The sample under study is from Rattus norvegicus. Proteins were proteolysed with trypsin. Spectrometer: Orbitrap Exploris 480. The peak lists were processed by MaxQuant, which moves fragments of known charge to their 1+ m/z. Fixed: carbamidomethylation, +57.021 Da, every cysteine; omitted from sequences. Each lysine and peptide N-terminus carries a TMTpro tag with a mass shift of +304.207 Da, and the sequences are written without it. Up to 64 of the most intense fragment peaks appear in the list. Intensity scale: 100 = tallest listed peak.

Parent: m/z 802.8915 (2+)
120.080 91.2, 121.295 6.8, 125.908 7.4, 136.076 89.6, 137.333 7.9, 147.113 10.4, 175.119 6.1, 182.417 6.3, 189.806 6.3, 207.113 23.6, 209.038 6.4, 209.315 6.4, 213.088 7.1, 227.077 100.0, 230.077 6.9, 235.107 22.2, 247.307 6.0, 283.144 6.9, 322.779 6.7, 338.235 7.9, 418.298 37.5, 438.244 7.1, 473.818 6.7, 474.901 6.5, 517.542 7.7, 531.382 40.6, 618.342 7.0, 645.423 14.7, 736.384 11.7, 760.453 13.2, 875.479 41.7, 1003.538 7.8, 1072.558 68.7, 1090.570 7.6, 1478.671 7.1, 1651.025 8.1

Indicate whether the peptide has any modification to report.
None.

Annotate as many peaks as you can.
ion	m/z
b1	418.298
b2	531.382
b3	645.423
b4	760.453
b5	875.479
b6	1003.538
b7	1090.570
b7-18	1072.558
SF-28 internal	207.113
ND internal	230.077
SF internal	235.107
F immonium	120.080
Y immonium	136.076

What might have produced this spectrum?
* IINDDQSFYAD - 0.99